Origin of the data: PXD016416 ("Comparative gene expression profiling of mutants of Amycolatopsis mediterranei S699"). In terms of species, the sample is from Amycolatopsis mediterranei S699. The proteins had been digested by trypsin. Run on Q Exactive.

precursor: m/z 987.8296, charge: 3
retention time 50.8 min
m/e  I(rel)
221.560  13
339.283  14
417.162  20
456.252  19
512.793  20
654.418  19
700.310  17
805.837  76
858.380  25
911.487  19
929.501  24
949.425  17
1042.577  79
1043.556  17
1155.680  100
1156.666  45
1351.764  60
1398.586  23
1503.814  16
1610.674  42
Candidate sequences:
#1 RLTGTALDTLLPVPDPQGEEPESKPEGD | 0.90
Modifications: none; Chemical formula: C127H205N33O48; Calculated monoisotopic mass: 2960.4615 Da; Matched intensity: 70%; Cleavages seen: 7 of 27; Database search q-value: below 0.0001; Source protein: Proteasome subunit alpha (prcA, A0A9R0NZH2); Location: 237-264; Observed mass: 2960.467 Da; Residues the ladder does not order: R1-T9, P12-V13, P14-D15, P16-E20, P21-K24, P25-D28
Assigned peaks:
y4 417.162
b9-H2O++ 456.252
b10-H2O++ 512.793
y15++ 805.837
y8 858.380
b9-H2O 911.487
b9 929.501
b10 1042.577
b20-H2O++ 1043.556
b11 1155.680
y13 1398.586
y15 1610.674